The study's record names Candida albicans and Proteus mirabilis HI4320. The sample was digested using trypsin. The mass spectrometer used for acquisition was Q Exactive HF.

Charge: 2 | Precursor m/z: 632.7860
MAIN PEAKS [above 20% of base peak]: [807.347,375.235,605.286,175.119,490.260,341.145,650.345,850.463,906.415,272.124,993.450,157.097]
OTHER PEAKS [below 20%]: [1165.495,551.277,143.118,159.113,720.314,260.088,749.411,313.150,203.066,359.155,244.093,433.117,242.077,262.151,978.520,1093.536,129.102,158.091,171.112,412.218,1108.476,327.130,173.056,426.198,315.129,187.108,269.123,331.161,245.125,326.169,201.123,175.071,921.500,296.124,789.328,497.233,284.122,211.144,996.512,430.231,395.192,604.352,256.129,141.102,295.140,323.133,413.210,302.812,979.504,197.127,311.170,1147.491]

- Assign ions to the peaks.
  175.119 is y1 +R | 262.151 is y2 +S | 375.235 is y3 +I | 490.260 is y4 +D | 605.286 is y5 +D | 720.314 is y6 +D | 807.347 is y7 +S | 906.415 is y8 +V | 993.450 is y9 +S | 1108.476 is y10 +D | 1165.495 is y11 +G | 157.097 is b2 +VG | 272.124 is b3 +D | 359.155 is b4 +S | 158.091 is y1-NH3 | 245.125 is y2-NH3 | 1147.491 is y11-H2O | 341.145 is b4-H2O | 129.102 is a2 | 331.161 is a4 | 159.113 is int(SV-CO) | 173.056 is int(GD) | 175.071 is int(DS-CO) | 187.108 is int(SV) | 201.123 is int(IS) | 203.066 is int(DS) | 242.077 is int(GDS-H2O) | 260.088 is int(GDS) | 433.117 is int(SDDD)

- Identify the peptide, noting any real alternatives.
  1. VGDSVSDDDISR (confidence 99%)
Apparently also in the isolation window: VADGATVVSTSTR, charge 2, m/z 632.33; its peaks: 171.112 is b2 | 551.277 is y5 | 650.345 is y6 | 749.411 is y7 | 850.463 is y8 | 921.500 is y9 | 978.520 is y10